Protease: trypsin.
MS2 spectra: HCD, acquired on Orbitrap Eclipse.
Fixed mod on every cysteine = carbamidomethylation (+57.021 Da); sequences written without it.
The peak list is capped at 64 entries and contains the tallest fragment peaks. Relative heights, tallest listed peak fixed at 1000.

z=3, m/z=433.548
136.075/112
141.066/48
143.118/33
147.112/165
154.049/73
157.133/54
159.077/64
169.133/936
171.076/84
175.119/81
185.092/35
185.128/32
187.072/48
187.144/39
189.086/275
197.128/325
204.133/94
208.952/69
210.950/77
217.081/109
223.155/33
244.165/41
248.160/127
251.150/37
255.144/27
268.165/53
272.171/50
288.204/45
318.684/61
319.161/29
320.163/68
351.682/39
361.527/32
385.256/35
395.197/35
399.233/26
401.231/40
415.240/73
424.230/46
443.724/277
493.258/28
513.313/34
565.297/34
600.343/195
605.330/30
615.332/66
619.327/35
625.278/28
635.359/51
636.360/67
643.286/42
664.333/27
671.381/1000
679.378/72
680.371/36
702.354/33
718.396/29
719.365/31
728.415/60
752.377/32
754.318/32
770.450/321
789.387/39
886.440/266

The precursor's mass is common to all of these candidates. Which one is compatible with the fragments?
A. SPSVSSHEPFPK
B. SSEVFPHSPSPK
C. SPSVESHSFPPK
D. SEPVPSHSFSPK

D
How many b and y ions match? 3 for A, 2 for B, 3 for C and 11 for D.

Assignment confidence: confident
Fragment annotation: y1 +K at 147.112; y2 +P at 244.165; y5 +SFS at 565.297; y6 +H at 702.354; y6(2+) at 351.682; y7 +S at 789.387; y7(2+) at 395.197; y8 +P at 886.440; y8(2+) at 443.724; y9(2+) +V at 493.258; y10(3+) +P at 361.527; b2 +SE at 217.081; a2 at 189.086; internal-PSHSFS at 643.286